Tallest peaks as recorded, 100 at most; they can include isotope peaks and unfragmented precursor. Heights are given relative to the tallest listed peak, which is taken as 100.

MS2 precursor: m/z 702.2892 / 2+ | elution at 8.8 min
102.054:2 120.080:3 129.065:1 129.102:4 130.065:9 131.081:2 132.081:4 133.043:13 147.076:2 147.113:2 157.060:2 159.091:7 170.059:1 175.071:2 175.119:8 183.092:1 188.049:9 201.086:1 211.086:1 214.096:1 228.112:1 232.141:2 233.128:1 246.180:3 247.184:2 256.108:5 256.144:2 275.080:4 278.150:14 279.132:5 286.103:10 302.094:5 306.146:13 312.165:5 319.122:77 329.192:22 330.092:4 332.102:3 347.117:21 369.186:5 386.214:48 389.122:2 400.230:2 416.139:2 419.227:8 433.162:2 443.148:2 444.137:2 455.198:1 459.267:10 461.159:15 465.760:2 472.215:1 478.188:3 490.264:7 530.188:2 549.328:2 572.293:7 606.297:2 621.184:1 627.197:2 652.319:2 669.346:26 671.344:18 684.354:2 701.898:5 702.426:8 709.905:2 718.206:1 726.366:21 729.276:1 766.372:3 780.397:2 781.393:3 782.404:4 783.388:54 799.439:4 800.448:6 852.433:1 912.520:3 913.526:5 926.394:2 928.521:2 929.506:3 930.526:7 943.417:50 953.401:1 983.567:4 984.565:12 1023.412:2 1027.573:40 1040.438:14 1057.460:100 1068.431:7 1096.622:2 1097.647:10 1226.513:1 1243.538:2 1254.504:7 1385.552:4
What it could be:
#1 C(cam)WNC(cam)GGPWGPGR (very high)
Monoisotopic mass: 1402.5659 Da
Intensity explained: 62%
Bond coverage: 11 of 11
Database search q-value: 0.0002
Neutral mass: 1402.564 Da
Order not fixed by the main ion series: none
Fragment ions:
- 133.043: a1
- 159.091: imm. W
- 175.119: y1
- 232.141: y2
- 275.080: int NC(cam)
- 312.165: y3-NH3
- 319.122: a2
- 329.192: y3
- 332.102: int NC(cam)G
- 347.117: b2
- 369.186: y4-NH3
- 386.214: y4
- 389.122: int NC(cam)GG
- 433.162: a3
- 443.148: b3-H2O
- 444.137: b3-NH3
- 461.159: b3
- 472.215: y9^2+
- 572.293: y5
- 621.184: b4
- 652.319: y6-NH3
- 669.346: y6
- 718.206: b6-NH3
- 726.366: y7
- 783.388: y8
- 926.394: y9-NH3
- 943.417: y9
- 1040.438: y10-NH3
- 1057.460: y10
- 1226.513: y11-NH3
- 1243.538: y11

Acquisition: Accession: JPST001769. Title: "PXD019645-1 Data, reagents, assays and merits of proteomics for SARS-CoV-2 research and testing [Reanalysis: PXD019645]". The proteins were cleaved with trypsin. Mass spectrometer used: Orbitrap Fusion Lumos.